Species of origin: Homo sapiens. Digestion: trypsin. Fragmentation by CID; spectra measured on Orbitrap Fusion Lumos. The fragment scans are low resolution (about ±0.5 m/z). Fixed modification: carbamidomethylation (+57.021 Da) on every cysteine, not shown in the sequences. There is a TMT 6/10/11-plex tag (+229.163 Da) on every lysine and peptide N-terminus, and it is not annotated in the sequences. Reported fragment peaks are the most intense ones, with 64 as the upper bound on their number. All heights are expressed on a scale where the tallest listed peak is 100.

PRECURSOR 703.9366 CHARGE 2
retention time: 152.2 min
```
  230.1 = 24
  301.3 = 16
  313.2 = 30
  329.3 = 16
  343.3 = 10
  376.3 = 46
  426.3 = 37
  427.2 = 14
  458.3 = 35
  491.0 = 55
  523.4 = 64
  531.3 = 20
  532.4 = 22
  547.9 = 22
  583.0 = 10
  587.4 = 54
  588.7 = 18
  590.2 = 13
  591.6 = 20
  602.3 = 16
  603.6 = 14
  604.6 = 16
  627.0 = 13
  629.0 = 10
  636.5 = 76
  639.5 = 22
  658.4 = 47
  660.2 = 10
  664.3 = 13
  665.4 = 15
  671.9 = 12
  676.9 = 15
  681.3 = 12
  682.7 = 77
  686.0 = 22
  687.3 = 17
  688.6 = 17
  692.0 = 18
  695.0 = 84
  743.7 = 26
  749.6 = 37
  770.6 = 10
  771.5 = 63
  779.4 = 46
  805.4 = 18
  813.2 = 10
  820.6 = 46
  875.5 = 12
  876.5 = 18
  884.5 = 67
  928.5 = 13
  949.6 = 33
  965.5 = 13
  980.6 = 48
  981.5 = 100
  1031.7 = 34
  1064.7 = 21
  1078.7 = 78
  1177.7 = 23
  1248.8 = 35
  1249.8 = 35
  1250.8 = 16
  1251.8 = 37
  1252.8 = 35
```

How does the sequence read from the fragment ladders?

From precursor m/z 703.9366 and charge 2+, the neutral mass comes to 1405.859 Da.

y-ion series, C-terminus onward, starting at 19.018 (water plus a proton):
y1 376.3: +357.3 = K(+229.16)
y2 523.4: +147.1 = F
y3 636.5: +113.1 = L/I
y4 749.6: +113.1 = L/I
y5 820.6: +71.0 = A
y6 949.6: +129.0 = E
y7 1078.7: +129.1 = E
Subtracting the last y ion from MH+: 328.2 = V with the terminal +229.16

b series, reading in from the N-terminus, initial value a proton (1.007):
b1 329.3: +328.3 = V with the terminal +229.16
b2 458.3: +129.0 = E
b3 587.4: +129.1 = E
b4 658.4: +71.0 = A
b5 771.5: +113.1 = L/I
b6 884.5: +113.0 = L/I
b7 1031.7: +147.2 = F
MH+ less water exceeds the last b ion by 357.2, corresponding to K(+229.16)

Assigned peptide VEEALLFK, theoretical mass 1405.859 Da. These steps cannot tell L from I.

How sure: confident, 99%
Marked peaks: 695.0 precursor-18^2+ | 1078.7 y7 | 636.5 y3 | 884.5 b6 | 523.4 y2 | 771.5 b5 | 587.4 b3 | 658.4 b4 | 376.3 y1 | 820.6 y5 | 749.6 y4 | 458.3 b2 | 1031.7 b7 | 949.6 y6 | 329.3 b1 | 301.3 a1